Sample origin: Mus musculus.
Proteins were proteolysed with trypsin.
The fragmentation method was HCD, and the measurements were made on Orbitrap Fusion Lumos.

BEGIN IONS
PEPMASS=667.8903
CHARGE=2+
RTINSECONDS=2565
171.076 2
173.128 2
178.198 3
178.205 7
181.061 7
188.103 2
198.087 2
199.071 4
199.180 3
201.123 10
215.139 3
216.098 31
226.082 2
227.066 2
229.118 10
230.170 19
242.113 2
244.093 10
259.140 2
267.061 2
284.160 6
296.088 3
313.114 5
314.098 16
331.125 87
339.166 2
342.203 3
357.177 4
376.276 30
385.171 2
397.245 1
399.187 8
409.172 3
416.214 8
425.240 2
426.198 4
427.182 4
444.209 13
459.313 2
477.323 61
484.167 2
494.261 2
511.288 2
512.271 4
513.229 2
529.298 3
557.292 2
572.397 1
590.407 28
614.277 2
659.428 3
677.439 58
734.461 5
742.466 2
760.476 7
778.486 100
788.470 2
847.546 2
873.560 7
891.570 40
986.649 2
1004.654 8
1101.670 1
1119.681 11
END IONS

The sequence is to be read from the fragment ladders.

The precursor sits at m/z 667.8903 with charge 2+, so the neutral mass is 1333.766 Da.

From a start of water plus a proton (19.018), the y ions read from the C-terminal end:
y1 376.276: +357.258 = K(+229.16)
y2 477.323: +101.047 = T
y3 590.407: +113.084 = L/I
y4 677.439: +87.032 = S
y5 778.486: +101.047 = T
y6 891.570: +113.084 = L/I
y7 1004.654: +113.084 = L/I
y8 1119.681: +115.027 = D
End of the y ladder to MH+: 215.09 = possibly N + T, or Q + S (order not shown)

Beginning at a proton (1.007), read the b ions from the N-terminus:
b2 216.098: +215.091 = possibly N + T, or Q + S (order not shown)
b3 331.125: +115.027 = D
b4 444.209: +113.084 = L/I
b5 557.292: +113.083 = L/I

Together the steps give (215.091 Da)DLLTSLTK(tmt), with each open stretch written as its mass. Read L as L or I.

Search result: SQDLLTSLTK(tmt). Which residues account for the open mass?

SQ accounts for the 215.091 gap (calc. 215.091).
Its calculated mass is 1333.766 Da, and the precursor gives 1333.766.

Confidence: almost certain, 99%
What each peak is:
- 173.128: internal SL-CO
- 188.103: a2
- 198.087: b2-H2O
- 199.071: b2-NH3
- 201.123: internal SL
- 215.139: internal LT
- 216.098: b2
- 229.118: internal DL
- 230.170: whole tag
- 244.093: internal QD
- 313.114: b3-H2O
- 314.098: b3-NH3
- 331.125: b3
- 342.203: internal DLL
- 357.177: internal QDL
- 376.276: y1
- 416.214: a4
- 426.198: b4-H2O
- 427.182: b4-NH3
- 444.209: b4
- 459.313: y2-H2O
- 477.323: y2
- 529.298: a5
- 557.292: b5
- 572.397: y3-H2O
- 590.407: y3
- 659.428: y4-H2O
- 677.439: y4
- 760.476: y5-H2O
- 778.486: y5
- 873.560: y6-H2O
- 891.570: y6
- 986.649: y7-H2O
- 1004.654: y7
- 1101.670: y8-H2O
- 1119.681: y8